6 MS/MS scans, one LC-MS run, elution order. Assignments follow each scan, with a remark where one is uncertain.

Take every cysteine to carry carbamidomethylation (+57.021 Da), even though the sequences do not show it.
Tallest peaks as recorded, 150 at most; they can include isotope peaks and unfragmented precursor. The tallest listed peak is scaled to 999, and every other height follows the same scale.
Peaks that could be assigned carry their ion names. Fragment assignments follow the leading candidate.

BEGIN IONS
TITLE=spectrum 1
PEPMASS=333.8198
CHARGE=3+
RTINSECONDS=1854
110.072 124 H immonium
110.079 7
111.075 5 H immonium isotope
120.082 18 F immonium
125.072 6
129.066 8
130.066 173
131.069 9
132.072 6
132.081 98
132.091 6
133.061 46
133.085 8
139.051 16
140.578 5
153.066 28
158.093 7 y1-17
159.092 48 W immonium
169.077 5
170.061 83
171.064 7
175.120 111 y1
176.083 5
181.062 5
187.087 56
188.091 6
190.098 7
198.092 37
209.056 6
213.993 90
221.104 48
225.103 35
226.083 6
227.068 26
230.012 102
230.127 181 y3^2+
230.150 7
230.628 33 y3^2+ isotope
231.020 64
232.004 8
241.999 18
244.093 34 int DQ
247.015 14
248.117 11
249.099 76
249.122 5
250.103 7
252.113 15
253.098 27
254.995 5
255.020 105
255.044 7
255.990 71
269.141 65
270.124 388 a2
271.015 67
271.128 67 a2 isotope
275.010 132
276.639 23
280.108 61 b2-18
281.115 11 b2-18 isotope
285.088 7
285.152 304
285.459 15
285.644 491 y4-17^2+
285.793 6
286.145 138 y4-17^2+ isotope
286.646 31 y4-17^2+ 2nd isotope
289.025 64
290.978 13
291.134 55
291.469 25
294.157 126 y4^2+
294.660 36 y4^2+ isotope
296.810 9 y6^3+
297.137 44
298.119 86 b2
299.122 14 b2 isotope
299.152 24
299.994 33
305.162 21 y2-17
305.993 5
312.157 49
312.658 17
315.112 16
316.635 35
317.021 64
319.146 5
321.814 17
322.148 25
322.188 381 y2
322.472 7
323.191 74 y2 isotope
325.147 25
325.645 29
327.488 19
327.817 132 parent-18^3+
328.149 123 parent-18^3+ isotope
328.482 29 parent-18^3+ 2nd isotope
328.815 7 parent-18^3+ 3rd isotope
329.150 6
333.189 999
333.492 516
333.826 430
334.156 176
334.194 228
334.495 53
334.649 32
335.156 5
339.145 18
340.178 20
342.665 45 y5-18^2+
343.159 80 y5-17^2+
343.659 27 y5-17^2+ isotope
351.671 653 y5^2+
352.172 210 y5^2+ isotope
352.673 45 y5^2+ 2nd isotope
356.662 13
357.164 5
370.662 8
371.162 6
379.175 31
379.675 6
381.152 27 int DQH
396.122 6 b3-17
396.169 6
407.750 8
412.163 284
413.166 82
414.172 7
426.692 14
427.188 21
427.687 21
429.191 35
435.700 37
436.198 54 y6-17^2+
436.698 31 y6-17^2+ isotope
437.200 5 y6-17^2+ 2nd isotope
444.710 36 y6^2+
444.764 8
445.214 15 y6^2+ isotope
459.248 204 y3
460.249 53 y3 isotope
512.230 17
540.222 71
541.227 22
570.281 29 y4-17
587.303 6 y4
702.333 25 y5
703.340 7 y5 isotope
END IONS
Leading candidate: (pyro)-QWDQHFR
Confidence in the match: 99%
Other contenders: nothing close
Order not shown by the fragments: none

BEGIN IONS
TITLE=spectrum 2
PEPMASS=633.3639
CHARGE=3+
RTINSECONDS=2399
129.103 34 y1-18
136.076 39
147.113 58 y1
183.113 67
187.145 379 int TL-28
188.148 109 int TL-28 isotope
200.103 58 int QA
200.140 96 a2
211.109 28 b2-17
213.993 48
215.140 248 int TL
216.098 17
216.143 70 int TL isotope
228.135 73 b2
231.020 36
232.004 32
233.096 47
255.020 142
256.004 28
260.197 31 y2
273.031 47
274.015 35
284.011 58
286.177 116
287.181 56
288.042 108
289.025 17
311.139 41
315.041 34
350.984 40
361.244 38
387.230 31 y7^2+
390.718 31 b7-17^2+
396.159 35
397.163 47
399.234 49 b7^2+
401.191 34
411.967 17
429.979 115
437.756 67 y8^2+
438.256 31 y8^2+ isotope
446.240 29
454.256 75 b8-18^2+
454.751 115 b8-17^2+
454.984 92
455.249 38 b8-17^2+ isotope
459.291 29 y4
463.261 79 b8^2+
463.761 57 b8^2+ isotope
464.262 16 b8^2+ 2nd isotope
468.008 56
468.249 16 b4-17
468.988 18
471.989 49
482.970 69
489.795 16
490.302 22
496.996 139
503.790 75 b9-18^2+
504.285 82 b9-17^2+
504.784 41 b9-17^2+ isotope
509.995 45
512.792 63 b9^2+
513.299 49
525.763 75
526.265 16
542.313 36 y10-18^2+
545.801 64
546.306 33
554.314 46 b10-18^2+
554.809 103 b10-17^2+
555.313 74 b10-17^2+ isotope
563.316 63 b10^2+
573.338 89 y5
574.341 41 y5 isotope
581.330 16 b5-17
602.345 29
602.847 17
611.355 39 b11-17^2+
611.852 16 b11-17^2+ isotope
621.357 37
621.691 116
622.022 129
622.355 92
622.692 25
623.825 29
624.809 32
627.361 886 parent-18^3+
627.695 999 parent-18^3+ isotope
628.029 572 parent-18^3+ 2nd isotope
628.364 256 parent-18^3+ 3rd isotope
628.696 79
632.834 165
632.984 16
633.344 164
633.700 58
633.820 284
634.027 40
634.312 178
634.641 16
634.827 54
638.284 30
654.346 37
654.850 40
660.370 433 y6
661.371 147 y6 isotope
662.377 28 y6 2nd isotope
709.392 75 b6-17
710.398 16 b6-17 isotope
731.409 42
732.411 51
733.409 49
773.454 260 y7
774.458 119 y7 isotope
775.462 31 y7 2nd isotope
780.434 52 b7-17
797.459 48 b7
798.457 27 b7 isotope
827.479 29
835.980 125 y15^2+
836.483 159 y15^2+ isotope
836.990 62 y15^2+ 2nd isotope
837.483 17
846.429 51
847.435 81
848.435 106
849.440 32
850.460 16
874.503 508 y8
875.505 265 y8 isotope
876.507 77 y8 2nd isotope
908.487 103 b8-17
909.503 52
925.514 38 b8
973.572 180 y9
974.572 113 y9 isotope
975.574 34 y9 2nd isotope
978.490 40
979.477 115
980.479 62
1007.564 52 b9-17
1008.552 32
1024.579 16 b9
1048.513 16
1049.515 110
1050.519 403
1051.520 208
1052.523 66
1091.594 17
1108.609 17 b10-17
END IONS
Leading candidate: QVEKLQAQVTLSNAQLK
Confidence in the match: 99%
Other contenders: nothing close
Order not shown by the fragments: Q1-V2, E3-A7, A14-Q15

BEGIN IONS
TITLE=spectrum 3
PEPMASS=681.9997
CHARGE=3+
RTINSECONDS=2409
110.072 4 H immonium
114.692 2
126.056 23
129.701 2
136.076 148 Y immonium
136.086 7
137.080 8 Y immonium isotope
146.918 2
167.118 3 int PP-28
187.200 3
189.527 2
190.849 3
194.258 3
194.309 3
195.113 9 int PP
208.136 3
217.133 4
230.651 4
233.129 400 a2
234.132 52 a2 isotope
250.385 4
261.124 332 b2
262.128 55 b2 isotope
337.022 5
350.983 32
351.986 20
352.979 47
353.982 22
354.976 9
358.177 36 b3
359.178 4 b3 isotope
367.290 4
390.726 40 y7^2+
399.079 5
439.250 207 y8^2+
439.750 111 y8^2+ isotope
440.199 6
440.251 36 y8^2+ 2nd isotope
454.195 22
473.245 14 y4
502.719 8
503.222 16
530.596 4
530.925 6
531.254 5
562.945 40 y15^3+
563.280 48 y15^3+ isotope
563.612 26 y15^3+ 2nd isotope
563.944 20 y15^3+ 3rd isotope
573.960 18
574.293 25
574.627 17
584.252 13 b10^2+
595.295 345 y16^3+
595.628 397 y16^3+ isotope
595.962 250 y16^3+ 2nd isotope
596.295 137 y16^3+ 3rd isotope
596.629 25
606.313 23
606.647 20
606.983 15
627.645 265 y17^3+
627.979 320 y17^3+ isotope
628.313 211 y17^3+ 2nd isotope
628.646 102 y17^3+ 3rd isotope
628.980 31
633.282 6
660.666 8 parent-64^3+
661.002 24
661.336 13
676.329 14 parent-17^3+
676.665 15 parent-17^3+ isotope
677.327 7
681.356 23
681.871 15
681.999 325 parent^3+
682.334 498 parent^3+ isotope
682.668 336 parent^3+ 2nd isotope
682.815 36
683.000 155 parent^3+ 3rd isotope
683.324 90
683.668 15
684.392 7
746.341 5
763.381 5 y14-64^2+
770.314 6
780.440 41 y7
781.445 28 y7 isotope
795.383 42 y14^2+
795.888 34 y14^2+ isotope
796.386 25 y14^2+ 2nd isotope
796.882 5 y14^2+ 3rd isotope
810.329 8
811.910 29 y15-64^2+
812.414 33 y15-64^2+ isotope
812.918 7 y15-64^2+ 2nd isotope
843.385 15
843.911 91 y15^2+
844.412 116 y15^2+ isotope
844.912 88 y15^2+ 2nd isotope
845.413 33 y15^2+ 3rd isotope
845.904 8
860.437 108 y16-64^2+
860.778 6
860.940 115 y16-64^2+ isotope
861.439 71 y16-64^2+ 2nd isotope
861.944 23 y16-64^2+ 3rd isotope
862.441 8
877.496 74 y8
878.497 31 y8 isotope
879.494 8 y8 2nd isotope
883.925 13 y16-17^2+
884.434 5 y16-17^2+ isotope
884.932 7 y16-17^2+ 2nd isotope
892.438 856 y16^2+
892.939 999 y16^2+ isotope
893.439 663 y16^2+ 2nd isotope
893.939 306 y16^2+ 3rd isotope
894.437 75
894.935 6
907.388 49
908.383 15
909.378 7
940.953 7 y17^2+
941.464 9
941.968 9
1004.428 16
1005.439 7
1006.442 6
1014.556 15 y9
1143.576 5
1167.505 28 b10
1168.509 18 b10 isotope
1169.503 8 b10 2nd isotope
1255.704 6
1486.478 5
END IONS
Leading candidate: YPPPPMAM(ox)EHPPPLPNSR
Confidence in the match: 45%
Other contenders: YPPPPM(ox)AMEHPPPLPNSR, 40%

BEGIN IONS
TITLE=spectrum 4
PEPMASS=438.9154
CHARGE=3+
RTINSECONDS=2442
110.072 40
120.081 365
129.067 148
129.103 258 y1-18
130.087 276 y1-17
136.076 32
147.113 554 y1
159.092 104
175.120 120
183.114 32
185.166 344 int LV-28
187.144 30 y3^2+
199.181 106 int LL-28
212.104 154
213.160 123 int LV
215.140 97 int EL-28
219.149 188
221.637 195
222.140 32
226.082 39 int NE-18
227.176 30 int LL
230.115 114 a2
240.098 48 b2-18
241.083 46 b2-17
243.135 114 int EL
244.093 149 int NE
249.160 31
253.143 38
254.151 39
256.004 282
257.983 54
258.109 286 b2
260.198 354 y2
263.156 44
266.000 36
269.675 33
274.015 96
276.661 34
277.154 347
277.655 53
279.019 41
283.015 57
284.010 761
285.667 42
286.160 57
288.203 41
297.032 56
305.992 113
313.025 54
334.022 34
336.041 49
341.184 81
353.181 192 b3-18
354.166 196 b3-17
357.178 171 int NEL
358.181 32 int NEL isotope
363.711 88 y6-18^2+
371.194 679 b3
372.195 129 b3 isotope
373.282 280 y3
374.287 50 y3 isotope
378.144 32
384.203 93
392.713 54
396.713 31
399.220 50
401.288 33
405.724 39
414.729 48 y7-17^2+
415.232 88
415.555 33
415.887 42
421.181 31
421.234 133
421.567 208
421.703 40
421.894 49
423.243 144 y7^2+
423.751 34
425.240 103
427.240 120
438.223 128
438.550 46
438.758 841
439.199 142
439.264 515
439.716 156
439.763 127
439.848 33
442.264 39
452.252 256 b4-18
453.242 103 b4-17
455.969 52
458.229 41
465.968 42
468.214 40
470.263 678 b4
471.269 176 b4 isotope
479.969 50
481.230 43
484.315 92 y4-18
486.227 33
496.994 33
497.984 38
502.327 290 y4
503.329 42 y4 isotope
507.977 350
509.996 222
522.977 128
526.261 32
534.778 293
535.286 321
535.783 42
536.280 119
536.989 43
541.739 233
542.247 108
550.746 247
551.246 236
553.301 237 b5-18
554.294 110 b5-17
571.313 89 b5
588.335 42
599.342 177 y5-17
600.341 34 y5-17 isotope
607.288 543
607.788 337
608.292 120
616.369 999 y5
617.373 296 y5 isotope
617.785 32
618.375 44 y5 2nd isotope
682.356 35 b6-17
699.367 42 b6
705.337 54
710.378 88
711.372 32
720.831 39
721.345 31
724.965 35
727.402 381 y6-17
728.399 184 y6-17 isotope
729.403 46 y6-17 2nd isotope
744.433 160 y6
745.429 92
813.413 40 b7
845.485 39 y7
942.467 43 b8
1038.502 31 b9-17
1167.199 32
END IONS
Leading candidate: QELVTQNELLK
Confidence in the match: 99%
Other contenders: nothing close
Order not shown by the fragments: Q1-E2

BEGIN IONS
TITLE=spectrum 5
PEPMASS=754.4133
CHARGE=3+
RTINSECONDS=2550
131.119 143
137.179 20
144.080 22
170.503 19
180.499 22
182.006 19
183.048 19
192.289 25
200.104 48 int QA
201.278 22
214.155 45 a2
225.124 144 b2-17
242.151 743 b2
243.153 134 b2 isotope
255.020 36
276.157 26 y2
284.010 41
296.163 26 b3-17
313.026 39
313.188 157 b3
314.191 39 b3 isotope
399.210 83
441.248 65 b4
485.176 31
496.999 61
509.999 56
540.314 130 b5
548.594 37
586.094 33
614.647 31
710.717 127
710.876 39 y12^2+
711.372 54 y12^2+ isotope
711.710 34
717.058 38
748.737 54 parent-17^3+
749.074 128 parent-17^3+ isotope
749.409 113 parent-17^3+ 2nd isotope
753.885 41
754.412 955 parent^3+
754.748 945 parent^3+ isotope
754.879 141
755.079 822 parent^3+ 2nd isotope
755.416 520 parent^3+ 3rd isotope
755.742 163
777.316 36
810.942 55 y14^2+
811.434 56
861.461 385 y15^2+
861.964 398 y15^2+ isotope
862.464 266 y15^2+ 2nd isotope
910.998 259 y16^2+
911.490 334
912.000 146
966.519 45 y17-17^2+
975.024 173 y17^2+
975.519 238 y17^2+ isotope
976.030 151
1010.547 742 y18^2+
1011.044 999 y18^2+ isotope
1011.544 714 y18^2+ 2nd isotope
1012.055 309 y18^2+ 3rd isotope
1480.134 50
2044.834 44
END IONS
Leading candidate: LQAQVTLSNAQLKAFKDEEK
Confidence in the match: 90%
Other contenders: nothing close
Order not shown by the fragments: L1-Q2, L7-S8, N9-E18, E19-K20

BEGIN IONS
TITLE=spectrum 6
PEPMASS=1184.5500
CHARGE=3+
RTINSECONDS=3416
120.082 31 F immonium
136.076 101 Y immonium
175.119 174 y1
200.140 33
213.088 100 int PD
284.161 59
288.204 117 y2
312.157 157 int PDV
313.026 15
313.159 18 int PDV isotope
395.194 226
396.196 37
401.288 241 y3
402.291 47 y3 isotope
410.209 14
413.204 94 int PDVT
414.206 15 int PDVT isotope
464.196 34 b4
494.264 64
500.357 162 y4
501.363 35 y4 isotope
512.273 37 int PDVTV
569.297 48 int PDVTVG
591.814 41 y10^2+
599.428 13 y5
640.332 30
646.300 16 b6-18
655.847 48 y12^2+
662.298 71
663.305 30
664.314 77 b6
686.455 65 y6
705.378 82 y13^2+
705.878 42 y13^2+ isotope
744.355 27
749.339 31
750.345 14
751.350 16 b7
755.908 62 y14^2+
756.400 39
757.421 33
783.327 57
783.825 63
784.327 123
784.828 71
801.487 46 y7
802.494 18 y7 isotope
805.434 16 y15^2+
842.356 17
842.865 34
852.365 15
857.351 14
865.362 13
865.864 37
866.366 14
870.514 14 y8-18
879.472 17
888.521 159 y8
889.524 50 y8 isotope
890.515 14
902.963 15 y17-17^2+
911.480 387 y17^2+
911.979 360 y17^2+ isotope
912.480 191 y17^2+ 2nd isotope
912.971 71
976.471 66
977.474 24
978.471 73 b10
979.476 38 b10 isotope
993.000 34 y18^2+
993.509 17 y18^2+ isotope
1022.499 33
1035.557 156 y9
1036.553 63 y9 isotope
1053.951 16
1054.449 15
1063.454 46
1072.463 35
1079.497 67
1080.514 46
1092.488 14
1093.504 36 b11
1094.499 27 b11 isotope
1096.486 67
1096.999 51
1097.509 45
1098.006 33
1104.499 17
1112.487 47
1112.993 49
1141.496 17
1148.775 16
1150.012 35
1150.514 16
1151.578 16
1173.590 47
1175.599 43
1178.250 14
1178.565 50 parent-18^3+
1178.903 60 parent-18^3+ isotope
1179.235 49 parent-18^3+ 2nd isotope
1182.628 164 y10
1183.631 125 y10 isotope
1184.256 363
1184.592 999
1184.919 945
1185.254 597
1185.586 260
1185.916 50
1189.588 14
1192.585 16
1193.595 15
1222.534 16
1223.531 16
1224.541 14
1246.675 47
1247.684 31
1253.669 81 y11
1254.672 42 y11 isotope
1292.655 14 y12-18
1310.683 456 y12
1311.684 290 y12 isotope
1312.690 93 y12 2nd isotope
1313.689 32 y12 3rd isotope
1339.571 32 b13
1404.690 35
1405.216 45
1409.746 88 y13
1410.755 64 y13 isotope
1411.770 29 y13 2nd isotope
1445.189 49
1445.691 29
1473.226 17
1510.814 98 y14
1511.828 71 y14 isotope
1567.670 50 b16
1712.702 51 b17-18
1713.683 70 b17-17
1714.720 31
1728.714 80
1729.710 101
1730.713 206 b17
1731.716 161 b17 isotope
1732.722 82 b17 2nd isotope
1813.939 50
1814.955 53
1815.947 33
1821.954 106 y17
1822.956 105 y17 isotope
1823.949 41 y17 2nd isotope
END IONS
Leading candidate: MFGQSISGGIDMDGNGYPDVTVGAFM(ox)SDSVVLLR
Confidence in the match: 90%
Other contenders: nothing close
Order not shown by the fragments: M1-Q4, S5-I6, G8-I10, M12-D13, G14-G16, P18-D19

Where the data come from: Sample: Homo sapiens. Proteins were subjected to digestion with trypsin. Peptide fragmentation: HCD.